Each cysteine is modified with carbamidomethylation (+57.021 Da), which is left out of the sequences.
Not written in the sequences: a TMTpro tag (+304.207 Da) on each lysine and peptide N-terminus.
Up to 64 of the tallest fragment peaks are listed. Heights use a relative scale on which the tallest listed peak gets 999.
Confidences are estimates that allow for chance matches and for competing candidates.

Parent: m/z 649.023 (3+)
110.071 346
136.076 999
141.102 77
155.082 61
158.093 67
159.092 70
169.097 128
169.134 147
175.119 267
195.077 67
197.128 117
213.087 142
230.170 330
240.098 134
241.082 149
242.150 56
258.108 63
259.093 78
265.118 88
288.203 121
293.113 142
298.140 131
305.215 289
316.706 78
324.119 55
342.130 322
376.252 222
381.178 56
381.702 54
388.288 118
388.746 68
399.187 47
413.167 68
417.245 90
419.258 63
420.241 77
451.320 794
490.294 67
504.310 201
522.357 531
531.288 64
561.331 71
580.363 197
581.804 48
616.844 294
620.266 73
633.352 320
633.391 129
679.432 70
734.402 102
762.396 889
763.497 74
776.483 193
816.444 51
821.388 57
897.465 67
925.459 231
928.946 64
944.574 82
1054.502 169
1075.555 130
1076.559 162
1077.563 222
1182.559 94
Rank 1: AQEEYEQIQAK
Certainty: high, 99%
Close rivals: -
Modifications: only the fixed ones | Formula: C73[13C]14H139N17[15N]4O28 | Monoisotopic mass: 1944.0450 Da | Matched intensity: 54% | Cleavages seen: 9 of 10 | From protein: Thyroid transcription factor 1-associated protein 26 (CCDC59, Q9P031) | Taxon: Homo sapiens
Identified fragments: 136.076: immonium Y | 240.098: int QE-H2O | 241.082: int EE-H2O | 242.150: int QI | 258.108: int QE | 259.093: int EE | 265.118: int EY-CO | 293.113: int EY | 305.215: cleaved tag | 376.252: b1 | 451.320: y1 | 504.310: b2 | 522.357: y2 | 633.352: b3 | 633.391: y3-NH3 | 734.402: a4 | 762.396: b4 | 763.497: y4 | 897.465: a5 | 925.459: b5 | 1054.502: b6 | 1182.559: b7

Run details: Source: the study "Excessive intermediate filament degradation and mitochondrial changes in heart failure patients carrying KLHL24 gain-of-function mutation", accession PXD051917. Organism: Homo sapiens. Protein digestion was performed with trypsin. These are HCD spectra acquired on Orbitrap Exploris 480.